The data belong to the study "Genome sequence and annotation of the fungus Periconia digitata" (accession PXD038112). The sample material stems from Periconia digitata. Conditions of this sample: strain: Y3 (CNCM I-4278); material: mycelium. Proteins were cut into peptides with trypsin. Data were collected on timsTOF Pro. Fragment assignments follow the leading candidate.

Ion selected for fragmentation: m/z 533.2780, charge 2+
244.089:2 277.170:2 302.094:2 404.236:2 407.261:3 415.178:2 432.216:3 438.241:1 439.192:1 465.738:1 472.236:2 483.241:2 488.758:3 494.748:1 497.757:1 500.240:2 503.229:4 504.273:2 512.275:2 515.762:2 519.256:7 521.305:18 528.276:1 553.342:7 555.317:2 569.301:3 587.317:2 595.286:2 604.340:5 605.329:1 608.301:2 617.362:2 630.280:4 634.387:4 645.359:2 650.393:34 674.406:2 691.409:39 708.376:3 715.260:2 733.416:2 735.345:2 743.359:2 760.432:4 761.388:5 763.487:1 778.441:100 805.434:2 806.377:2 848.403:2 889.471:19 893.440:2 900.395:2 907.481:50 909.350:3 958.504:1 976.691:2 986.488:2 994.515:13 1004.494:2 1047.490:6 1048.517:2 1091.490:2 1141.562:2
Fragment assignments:
y3 +FIK 407.261
y4 +N 521.305
y5 +L 634.387
y6 +G 691.409
y7 +S 778.441
y8 +E 907.481
y9 +S 994.515
y9++ 497.757
y4-NH3 504.273
y5-NH3 617.362
y7-H2O 760.432
y8-H2O 889.471
y9-H2O++ 488.758
ID: ASESGLNFIK
Confidence in the match: secure
Precursor mass error: -8.2 ppm | Explained intensity: 63% | Bonds covered: 7 of 9 | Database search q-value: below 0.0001 | From protein: Succinate--CoA ligase [ADP-forming] subunit beta, mitochondrial (PDIGIT_LOCUS13543, A0A9W4UTC5) | Protein positions: 284-293 | Measured neutral mass: 1064.541 Da
Likely interfering peptide: GDELPPIAPR/2 at m/z 532.79, with b3 302.094, b4 415.178, y5 553.342, y6 650.393